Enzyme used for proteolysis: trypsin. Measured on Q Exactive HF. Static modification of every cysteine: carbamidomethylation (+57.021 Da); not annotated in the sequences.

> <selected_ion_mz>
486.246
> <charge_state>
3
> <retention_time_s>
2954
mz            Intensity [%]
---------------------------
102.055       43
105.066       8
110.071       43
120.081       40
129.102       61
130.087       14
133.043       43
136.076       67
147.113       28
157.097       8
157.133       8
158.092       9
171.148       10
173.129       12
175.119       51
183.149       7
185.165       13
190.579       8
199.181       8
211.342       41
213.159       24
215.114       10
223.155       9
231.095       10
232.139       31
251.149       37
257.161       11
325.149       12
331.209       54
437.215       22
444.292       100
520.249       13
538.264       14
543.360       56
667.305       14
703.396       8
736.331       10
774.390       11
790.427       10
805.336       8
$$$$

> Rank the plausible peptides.
HLADTESCVIVGR - 99%

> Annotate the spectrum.
102.055 immonium E, 110.071 immonium H, 129.102 internal-VG-28, 133.043 immonium C(cam), 157.097 internal-VG, 158.092 y1-17, 175.119 y1, 185.165 internal-VI-28, 213.159 internal-VI, 215.114 y2-17, 223.155 a2, 232.139 y2, 251.149 b2, 325.149 b6-18^2+, 331.209 y3, 437.215 b4, 444.292 y4, 520.249 b5-18, 538.264 b5, 543.360 y5, 667.305 b6, 703.396 y6, 736.331 b7-18, 790.427 y7